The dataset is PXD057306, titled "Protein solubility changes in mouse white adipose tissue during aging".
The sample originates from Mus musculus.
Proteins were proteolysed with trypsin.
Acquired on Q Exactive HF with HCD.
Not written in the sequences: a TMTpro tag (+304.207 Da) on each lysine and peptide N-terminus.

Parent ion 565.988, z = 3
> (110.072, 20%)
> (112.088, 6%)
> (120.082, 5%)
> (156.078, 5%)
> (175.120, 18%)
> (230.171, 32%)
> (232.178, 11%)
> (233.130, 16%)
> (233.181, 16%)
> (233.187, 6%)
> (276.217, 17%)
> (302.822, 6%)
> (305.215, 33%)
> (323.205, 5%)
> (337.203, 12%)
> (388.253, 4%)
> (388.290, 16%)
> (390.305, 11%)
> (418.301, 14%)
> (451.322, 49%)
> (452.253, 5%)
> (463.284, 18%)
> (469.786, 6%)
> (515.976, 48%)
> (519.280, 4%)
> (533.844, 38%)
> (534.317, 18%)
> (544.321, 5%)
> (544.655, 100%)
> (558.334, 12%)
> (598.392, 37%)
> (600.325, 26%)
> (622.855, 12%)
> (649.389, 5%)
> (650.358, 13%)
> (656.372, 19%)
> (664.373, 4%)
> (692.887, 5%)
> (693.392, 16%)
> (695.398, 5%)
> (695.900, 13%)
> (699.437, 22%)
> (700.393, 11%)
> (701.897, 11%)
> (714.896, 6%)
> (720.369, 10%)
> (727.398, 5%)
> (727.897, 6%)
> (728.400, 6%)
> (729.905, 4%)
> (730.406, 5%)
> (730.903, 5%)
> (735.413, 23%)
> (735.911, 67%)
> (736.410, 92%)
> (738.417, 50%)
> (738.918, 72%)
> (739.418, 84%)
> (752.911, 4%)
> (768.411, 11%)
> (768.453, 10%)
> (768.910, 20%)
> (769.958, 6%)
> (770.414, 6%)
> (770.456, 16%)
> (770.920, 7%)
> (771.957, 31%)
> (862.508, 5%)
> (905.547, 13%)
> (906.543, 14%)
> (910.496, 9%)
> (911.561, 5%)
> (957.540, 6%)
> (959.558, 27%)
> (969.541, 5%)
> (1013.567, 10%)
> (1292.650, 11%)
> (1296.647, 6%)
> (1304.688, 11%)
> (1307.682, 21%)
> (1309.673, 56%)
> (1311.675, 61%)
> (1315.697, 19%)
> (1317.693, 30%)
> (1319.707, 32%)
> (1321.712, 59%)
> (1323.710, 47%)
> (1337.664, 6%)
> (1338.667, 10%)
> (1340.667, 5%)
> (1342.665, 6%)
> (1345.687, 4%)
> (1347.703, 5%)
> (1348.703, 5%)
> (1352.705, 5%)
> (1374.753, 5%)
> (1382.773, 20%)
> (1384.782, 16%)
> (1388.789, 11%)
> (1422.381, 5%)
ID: M(+15.99)ERPYTFK (confidence 90%)
PTMs: oxidation on M1
Formula: C65[13C]14H124N14[15N]4O20S
Calculated monoisotopic mass: 1694.9311 Da
Bonds covered: 7 of 7
Neutral mass: 1694.942 Da
Interpreted peaks:
mz,ion
544.655,precursor-CH4SO(3+)
451.322,y1
598.392,y2
305.215,tag ion
959.558,y5
699.437,y3
770.456,b4-CH4SO
558.334,y6(2+)
622.855,y7(2+)
720.369,b3-NH3
112.088,imm R-NH3
862.508,y4
120.082,imm F
452.253,b1